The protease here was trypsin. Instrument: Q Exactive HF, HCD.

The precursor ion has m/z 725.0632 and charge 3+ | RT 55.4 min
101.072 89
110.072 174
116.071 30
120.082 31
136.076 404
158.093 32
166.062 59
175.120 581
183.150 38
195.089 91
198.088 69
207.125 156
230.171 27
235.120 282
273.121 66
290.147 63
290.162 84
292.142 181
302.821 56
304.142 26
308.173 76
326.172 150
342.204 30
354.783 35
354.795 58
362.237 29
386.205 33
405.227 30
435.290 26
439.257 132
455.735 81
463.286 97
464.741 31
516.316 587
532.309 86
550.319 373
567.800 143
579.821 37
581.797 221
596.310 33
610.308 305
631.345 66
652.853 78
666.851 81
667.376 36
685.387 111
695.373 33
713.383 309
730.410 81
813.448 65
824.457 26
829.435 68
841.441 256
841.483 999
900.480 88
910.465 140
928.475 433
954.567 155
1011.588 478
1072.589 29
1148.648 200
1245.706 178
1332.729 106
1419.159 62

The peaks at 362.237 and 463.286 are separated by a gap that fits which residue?
The residue matching the gap of 101.049 is threonine (T), residue mass 101.048.

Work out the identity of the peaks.
175.12 = y1 +R, 290.15 = y2 +D, 516.32 = y4 +LL, 631.35 = y5 +D, 841.48 = y7 +PI, 954.57 = y8 +I, 1011.59 = y9 +G, 1148.65 = y10 +H, 1245.71 = y11 +P, 1332.73 = y12 +S, 362.24 = b1 +(tmtpro)-G, 463.29 = b2 +T, 550.32 = b3 +S, 713.38 = b4 +Y, 841.44 = b5 +Q, 928.48 = b6 +S, 581.80 = b8^2 +PH, 610.31 = b9^2 +G, 666.85 = b10^2 +I, 829.44 = b13^2 +PID, 158.09 = y1-17, 273.12 = y2-17, 386.21 = y3-17, 824.46 = y7-17, 532.31 = b3-18, 695.37 = b4-18, 910.47 = b6-18, 435.29 = a2, 685.39 = a4, 813.45 = a5, 900.48 = a6, 195.09 = HG internal, 207.13 = PH-28 internal, 235.12 = PH internal, 292.14 = PHG internal, 308.17 = HGI internal, 326.17 = PID internal, 342.20 = IDL internal, 405.23 = PHGI internal, 439.26 = IPID internal, 101.07 = imm(Q), 110.07 = imm(H), 136.08 = imm(Y)

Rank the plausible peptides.
(tmtpro)-GTSYQSPHGIPIDLLDR
How sure: 99%

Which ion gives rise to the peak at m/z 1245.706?
The ion y11 gives the peak at m/z 1245.706; it corresponds to the last 11 residues (PHGIPIDLLDR), charge 1+.

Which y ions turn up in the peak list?
y1, y2, y4, y5, y7, y8, y9, y10, y11 and y12.

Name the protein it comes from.
RuvB-like 2 (Ruvbl2, Q9WTM5), residues 337 to 353.

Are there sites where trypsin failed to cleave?
Missed sites: 0.